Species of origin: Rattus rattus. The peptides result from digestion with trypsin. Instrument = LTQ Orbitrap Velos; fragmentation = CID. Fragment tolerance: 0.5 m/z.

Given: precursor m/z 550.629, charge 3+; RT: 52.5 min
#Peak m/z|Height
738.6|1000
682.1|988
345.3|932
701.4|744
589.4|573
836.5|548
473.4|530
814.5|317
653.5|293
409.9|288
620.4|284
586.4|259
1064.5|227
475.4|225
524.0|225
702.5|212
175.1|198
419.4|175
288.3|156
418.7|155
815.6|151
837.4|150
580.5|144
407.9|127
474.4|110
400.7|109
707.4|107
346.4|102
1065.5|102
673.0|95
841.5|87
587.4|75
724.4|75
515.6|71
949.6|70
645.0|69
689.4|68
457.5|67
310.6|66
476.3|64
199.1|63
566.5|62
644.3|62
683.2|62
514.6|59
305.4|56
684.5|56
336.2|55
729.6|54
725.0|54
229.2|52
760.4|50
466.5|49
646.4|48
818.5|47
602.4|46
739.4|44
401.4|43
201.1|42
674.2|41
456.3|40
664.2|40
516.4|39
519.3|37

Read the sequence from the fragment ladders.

The precursor ion at m/z 550.629 carries charge 3+, so its neutral mass is 1648.865 Da.

The y series goes from the C-terminus, and its starting value is water plus a proton (19.018):
y1 175.1: +156.1 = R
y2 288.3: +113.2 = L/I
y3 345.3: +57.0 = G
y4 473.4: +128.1 = Q
y5 586.4: +113.0 = L/I
y6 701.4: +115.0 = D
y7 814.5: +113.1 = L/I
Intact peptide (MH+) less the final y ion: 835.4 = a gap, perhaps K(+304.21) + V, after taking off the terminal +304.21

b ladder, read from the N-terminal end, beginning with a proton (1.007):
b1 419.4: +418.4 = N with the terminal +304.21
b ion 620.4: +201.0 = a gap, perhaps N + S
b ion 707.4: +87.0 = S
b ion 836.5: +129.1 = E
b ion 949.6: +113.1 = L/I
b ion 1064.5: +114.9 = D

What the steps support is (+304.21)-N[gap 201.0]SELDLQGLR; they leave the rest open. Read L as L or I.

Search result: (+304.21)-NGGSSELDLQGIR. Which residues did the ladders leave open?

The gap of 201.0 is GGS, calculated 201.075.
The whole peptide comes to 1648.869 Da, against 1648.865 measured.

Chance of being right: 0.99
Fragment assignments: y1 +R (175.1); y2 +I (288.3); y3 +G (345.3); y4 +Q (473.4); y5 +L (586.4); y6 +D (701.4); y7 +L (814.5); y7++ (407.9); b1 +(+304.21)-N (419.4); b4 +GGS (620.4); b5 +S (707.4); b6 +E (836.5); b6++ (418.7); b7 +L (949.6); b7++ (475.4); b8 +D (1064.5); b9++ +L (589.4); b10++ +Q (653.5); b11++ +G (682.1); b12++ +I (738.6); y4-NH3 (456.3); b4-H2O (602.4); b5-H2O (689.4); b6-H2O (818.5); b6-H2O++ (409.9); b8-H2O++ (524.0); b9-H2O++ (580.5); b11-H2O++ (673.0); y4 isotope (474.4); y5 isotope (587.4); y6 isotope (702.5); y7 isotope (815.6); b6 isotope (837.4); b8 isotope (1065.5)